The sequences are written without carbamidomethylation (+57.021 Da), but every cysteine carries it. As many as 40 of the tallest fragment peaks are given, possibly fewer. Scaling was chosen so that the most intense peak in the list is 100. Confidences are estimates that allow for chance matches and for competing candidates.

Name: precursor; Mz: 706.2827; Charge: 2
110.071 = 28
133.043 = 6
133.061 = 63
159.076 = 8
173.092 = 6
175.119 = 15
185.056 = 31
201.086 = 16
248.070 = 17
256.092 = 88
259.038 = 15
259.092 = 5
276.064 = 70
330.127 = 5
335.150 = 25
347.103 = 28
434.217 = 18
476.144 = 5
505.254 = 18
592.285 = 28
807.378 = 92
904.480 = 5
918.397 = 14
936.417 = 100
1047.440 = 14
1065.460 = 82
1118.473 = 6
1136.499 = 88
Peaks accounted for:
* 175.119 = y1 +R
* 335.150 = y2 +C
* 434.217 = y3 +V
* 505.254 = y4 +A
* 592.285 = y5 +S
* 807.378 = y7 +TN
* 936.417 = y8 +E
* 1065.460 = y9 +E
* 1136.499 = y10 +A
* 276.064 = b2 +DC
* 347.103 = b3 +A
* 476.144 = b4 +E
* 1047.440 = y9-H2O
* 248.070 = a2
* 159.076 = SA internal
* 173.092 = AE-CO internal
* 201.086 = AE internal
* 259.092 = EE internal
* 330.127 = AEE internal
* 133.043 = imm C(cam)
Proposed sequence: DCAEETNSAVCR
Confidence: firm, 99%
PTMs: only the fixed ones | Theoretical neutral mass: 1410.5504 Da | Precursor error: +0.3 ppm | Matched intensity: 72% | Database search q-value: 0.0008 | Cleavage: one end was not made by the enzyme | Residues whose order the peaks leave open: D1-C2, T6-N7

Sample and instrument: Protein digestion was performed with trypsin. Instrument = Q Exactive Plus.